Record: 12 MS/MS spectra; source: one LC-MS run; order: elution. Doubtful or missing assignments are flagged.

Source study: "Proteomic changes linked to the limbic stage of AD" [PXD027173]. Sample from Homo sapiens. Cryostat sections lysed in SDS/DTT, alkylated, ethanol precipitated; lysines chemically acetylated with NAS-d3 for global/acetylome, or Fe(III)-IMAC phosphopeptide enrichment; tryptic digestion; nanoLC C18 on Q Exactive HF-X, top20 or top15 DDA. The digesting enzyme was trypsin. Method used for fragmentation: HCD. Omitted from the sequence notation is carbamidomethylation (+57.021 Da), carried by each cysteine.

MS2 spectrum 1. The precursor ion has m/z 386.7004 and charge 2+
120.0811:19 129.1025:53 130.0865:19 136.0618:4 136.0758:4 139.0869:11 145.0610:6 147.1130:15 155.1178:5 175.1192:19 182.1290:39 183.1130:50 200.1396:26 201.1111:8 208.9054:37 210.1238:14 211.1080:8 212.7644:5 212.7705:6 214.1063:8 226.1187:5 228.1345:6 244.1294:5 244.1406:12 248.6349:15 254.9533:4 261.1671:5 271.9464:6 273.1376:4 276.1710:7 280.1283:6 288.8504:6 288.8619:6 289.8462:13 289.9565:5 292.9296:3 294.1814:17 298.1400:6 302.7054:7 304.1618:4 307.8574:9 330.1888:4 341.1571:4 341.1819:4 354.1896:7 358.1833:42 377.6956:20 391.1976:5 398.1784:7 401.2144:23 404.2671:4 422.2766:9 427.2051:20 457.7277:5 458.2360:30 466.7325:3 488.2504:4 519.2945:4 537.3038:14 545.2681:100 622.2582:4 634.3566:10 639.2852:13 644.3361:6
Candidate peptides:
- QVSGPER (confidence 0.95)
Calculated monoisotopic mass: 771.3875 Da
Share of listed intensity explained: 33%
Organism: Homo sapiens
Assignments:
y1	175.1192
a2	200.1396
b2-H2O	210.1238
b2-NH3	211.1080
internal VSG-H2O	226.1187
b2	228.1345
internal VSG	244.1294
y5 2+	273.1376
b3-NH3	298.1400
y2	304.1618
internal VSGP	341.1819
precursor-H2O 2+	377.6956
y3	401.2144
y4	458.2360
y5	545.2681
y6	644.3361

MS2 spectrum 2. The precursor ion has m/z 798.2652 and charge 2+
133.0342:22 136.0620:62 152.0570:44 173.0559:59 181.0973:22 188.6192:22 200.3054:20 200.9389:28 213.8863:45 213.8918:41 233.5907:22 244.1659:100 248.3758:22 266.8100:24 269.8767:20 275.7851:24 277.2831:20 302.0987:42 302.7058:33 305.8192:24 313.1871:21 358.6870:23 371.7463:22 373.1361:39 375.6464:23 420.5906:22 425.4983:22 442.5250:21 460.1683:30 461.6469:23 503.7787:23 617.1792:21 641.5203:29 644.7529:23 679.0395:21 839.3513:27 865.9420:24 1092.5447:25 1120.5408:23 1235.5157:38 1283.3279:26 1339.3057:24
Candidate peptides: none found

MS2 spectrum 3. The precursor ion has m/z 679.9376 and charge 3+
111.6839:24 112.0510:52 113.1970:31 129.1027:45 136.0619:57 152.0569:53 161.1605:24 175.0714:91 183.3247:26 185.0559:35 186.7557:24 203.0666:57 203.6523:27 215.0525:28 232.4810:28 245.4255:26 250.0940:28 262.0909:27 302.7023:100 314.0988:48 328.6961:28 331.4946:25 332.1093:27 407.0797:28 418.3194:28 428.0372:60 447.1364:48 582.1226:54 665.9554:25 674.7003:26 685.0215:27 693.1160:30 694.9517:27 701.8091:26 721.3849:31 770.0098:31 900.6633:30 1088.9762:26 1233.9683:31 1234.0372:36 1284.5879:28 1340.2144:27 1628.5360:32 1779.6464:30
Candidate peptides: no confident match

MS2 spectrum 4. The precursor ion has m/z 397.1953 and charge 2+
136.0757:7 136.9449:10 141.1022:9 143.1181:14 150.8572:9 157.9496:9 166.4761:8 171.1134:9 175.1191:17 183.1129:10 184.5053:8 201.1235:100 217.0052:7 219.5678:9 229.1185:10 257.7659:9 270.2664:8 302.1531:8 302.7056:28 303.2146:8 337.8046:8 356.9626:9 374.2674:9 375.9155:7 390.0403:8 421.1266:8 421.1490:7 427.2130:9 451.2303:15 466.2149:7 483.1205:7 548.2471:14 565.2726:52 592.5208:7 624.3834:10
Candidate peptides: unidentified

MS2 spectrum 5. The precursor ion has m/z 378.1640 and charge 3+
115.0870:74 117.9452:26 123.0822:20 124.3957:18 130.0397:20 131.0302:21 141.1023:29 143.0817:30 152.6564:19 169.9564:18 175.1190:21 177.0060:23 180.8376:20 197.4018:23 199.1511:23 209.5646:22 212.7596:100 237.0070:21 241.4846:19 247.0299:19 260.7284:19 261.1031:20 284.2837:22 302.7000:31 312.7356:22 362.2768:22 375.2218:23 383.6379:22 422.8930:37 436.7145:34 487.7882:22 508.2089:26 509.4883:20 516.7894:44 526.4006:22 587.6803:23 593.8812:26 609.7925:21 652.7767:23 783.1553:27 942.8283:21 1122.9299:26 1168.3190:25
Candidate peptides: unassigned

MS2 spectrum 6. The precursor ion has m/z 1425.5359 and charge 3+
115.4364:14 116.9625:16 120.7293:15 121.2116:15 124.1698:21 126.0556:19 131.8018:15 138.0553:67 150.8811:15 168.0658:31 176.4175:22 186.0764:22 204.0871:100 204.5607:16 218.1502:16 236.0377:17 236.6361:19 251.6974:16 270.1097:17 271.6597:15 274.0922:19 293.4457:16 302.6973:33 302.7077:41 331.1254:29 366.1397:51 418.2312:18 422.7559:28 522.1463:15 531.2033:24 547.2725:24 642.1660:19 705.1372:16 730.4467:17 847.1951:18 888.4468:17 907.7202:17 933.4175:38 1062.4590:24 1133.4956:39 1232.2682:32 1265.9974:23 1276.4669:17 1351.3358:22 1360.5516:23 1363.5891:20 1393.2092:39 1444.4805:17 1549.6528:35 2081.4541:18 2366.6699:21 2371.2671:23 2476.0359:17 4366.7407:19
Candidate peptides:
- SDQAEEGGS(ph)EKEGSS(ph)EKEEGEQEEGETEAEAEGEEAEAK (confidence 0.30)
- SDQAEEGGS(ph)EKEGS(ph)SEKEEGEQEEGETEAEAEGEEAEAK (confidence 0.30)
- SDQAEEGGSEKEGS(ph)S(ph)EKEEGEQEEGETEAEAEGEEAEAK (confidence 0.25)
Organism: Homo sapiens
Assignments (first sequence):
y2	218.1502
b3	331.1254
y4	418.2312
b5	531.2033
y5	547.2725
y9	933.4175
y10	1062.4590
y11	1133.4956
y13	1363.5891
y15	1549.6528

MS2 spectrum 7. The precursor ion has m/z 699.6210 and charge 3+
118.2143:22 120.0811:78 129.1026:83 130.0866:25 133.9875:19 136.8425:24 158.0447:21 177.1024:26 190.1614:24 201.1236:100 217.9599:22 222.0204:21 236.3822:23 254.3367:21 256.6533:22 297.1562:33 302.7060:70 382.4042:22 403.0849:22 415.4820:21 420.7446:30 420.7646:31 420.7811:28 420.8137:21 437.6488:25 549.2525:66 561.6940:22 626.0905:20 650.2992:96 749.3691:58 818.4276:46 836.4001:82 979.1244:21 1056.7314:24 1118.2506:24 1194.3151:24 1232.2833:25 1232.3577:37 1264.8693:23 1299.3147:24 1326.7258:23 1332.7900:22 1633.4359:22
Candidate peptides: unknown

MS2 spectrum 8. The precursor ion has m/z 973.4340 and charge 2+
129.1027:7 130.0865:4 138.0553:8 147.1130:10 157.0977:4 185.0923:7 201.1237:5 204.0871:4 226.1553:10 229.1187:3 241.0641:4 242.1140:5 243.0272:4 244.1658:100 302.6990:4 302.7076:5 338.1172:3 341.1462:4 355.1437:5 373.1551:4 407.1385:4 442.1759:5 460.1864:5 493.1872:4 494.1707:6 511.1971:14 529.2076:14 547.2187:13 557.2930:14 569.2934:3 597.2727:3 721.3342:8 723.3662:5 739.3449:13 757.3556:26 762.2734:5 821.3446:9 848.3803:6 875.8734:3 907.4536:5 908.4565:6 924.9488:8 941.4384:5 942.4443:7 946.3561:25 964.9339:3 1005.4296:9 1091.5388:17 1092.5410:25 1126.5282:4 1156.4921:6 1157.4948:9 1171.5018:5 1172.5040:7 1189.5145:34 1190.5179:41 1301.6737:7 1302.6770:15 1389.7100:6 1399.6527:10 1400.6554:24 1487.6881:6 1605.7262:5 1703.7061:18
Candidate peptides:
- MGPSSSPIPSPSPS(ph)PTDPK (confidence 0.95)
Calculated monoisotopic mass: 1944.8540 Da
Share of listed intensity explained: 60%
Organism: Homo sapiens
Assignments:
y1-H2O	129.1027
y1-NH3	130.0865
y1	147.1130
internal PS-CO	157.0977
internal PS	185.0923
y2-H2O	226.1553
internal GPS	242.1140
y2	244.1658
b4-H2O	355.1437
b4	373.1551
b5-H2O	442.1759
b5	460.1864
b6-H2O	529.2076
b6	547.2187
y5	557.2930
internal PSSSPI	569.2934
y7-H3PO4	723.3662
b8-H2O	739.3449
b8	757.3556
y7	821.3446
y9-H3PO4	907.4536
y9-H3PO4 isotope	908.4565
b10	941.4384
y9	1005.4296
y11-H3PO4	1091.5388
y11-H2O	1171.5018
y11	1189.5145
y11 isotope	1190.5179
y13-H3PO4	1301.6737
y13	1399.6527

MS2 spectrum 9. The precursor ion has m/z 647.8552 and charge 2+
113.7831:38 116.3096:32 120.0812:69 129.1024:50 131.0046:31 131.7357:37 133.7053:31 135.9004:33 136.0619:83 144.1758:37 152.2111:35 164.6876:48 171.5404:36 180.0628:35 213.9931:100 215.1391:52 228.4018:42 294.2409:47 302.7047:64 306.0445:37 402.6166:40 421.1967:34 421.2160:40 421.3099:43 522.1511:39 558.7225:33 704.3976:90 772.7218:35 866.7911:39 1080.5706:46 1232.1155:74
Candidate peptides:
- ITVNYPPYISK (confidence 0.60)
Assignments:
y1-H2O	129.1024
b2	215.1391
y6	704.3976
y9	1080.5706

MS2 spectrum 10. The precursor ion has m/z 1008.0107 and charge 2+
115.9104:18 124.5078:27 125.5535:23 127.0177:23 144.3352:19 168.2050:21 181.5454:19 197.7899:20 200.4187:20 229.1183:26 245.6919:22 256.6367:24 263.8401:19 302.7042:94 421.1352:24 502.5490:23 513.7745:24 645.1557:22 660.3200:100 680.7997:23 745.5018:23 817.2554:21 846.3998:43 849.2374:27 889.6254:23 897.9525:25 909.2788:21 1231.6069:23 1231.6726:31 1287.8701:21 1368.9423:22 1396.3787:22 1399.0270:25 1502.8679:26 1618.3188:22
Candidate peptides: no peptide assigned

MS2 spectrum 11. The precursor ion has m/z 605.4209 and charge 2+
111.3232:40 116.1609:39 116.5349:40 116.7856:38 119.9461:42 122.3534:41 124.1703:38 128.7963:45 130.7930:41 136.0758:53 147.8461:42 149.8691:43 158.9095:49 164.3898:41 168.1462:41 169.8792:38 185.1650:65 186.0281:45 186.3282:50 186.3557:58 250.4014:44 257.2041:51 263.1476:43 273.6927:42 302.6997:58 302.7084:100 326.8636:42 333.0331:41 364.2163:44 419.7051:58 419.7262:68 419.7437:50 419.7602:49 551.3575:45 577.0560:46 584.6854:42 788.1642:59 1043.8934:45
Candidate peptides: none found

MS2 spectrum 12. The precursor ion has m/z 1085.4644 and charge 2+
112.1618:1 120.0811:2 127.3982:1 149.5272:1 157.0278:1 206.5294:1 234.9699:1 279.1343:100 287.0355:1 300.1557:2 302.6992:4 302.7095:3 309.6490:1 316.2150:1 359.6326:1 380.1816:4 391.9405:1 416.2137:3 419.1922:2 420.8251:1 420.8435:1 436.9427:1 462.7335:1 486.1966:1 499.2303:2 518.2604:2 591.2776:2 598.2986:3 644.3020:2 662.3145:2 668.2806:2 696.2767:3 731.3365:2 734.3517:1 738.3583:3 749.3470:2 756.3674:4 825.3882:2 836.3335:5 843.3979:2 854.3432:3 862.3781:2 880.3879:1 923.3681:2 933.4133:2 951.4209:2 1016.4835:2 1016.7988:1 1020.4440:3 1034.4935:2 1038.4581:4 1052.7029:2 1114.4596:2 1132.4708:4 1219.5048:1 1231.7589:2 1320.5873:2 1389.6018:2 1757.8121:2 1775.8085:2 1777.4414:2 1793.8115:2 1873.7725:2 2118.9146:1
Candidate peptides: not identified